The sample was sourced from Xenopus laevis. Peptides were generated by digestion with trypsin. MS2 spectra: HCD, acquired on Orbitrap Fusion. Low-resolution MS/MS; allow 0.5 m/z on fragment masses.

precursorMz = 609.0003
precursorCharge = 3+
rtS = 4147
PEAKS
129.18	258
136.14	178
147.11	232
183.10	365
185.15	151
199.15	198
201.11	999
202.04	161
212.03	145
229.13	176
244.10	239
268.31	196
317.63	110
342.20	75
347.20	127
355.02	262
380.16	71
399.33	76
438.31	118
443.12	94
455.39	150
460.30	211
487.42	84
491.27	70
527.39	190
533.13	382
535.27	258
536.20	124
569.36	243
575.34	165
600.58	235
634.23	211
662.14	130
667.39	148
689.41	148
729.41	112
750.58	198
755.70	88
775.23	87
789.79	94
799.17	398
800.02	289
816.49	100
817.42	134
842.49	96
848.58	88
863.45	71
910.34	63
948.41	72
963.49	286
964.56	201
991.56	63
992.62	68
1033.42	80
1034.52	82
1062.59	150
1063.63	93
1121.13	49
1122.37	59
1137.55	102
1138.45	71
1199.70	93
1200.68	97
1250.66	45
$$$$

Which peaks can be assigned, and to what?
129.18: y1-H2O
147.11: y1
201.11: a2
229.13: b2
347.20: y3
460.30: y4
533.13: y14+++
569.36: b10++
575.34: y5
600.58: y10++
750.58: y13++
799.17: y14++
816.49: y7
848.58: y15++
963.49: y8
964.56: y8 13C
991.56: b9-H2O
992.62: b9-NH3
1062.59: y9
1063.63: y9 13C
1137.55: b10
1138.45: b10 13C
1199.70: y10
1250.66: b11

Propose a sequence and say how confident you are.
EVPNSVHVFQLDITVK, 0.99

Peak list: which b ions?
b2, b10 and b11.

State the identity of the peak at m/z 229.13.
For m/z 229.13, the assignment is b2: the first 2 residues (EV), charge 1+.